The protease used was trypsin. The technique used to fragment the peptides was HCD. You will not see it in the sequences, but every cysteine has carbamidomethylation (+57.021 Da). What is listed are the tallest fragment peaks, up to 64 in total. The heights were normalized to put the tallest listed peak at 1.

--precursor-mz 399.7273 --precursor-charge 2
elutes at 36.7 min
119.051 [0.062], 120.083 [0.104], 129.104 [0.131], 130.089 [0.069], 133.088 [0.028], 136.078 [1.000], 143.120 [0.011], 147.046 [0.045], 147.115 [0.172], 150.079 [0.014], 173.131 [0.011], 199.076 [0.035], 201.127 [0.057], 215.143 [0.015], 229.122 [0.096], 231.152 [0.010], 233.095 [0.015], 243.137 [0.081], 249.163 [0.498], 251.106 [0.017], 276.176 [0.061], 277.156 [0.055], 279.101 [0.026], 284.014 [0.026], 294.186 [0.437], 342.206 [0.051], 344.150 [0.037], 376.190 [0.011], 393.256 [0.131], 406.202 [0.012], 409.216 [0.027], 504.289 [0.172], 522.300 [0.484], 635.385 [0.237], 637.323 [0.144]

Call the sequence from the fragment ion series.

Since the precursor at m/z 399.7273 has charge 2+, its neutral mass is 797.440 Da.

y ladder, starting at 19.018 for water plus a proton, read from the C-terminus:
y1 147.115: +128.097 = K
y2 294.186: +147.071 = F
y3 393.256: +99.070 = V
y4 522.300: +129.044 = E
y5 635.385: +113.085 = L/I
The whole peptide (MH+) lies 163.06 above the last y ion, matching Y

Here is the b series, read from the N-terminus and starting from a proton (1.007):
b2 277.156: +276.149 = possibly L/I + Y (order not shown)
b3 406.202: +129.046 = E
From the final b ion to the whole peptide (MH+ minus water): 374.23 = a stretch that the mass alone does not identify

So the match is YIEVFK, and its mass works out to 797.432 Da. These steps cannot tell L from I.

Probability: 0.99
Annotated peaks: 120.083 -> imm. F, 129.104 -> y1-H2O, 130.089 -> y1-NH3, 136.078 -> imm. Y, 147.115 -> y1, 201.127 -> EV-CO internal, 215.143 -> IE-CO internal, 229.122 -> EV internal, 243.137 -> IE internal, 249.163 -> a2, 276.176 -> y2-H2O, 277.156 -> b2, 294.186 -> y2, 342.206 -> IEV internal, 376.190 -> EVF internal, 393.256 -> y3, 406.202 -> b3, 504.289 -> y4-H2O, 522.300 -> y4, 635.385 -> y5